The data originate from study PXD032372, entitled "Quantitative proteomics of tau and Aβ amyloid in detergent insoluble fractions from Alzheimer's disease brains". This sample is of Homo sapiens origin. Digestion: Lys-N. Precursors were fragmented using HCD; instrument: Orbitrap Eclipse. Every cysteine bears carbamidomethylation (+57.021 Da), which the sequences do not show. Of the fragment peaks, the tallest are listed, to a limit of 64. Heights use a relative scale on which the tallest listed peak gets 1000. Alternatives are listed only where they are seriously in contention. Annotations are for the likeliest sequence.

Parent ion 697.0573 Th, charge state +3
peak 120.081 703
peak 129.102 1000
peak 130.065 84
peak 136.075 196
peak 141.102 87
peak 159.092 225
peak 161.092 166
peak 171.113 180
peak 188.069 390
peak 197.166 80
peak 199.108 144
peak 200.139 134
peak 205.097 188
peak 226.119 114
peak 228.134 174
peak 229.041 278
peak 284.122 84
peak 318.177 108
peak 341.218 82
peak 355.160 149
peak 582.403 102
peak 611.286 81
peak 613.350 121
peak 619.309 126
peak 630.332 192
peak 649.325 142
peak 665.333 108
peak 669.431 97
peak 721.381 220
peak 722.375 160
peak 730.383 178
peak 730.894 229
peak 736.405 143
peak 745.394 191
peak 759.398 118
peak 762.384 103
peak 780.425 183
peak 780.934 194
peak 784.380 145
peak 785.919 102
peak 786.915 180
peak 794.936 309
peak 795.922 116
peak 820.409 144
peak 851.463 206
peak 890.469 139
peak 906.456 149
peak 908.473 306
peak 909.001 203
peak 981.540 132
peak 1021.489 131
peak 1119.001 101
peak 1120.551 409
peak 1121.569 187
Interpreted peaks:
120.081 → imm F
1120.551 → b10
794.936 → b14^2
851.463 → b15^2
745.394 → b13^2
161.092 → y2
199.108 → b2-NH3
736.405 → b13-H2O^2
1021.489 → b9
785.919 → b14-H2O^2
341.218 → int(LQV)
Match: KSFTAEEDIVKLQVINLAA, probability 90%
Mods: none
Calculated mass: 2088.1467 Da
Mass error: +1.6 ppm
Matched intensity: 25%
Neutral mass: 2088.150 Da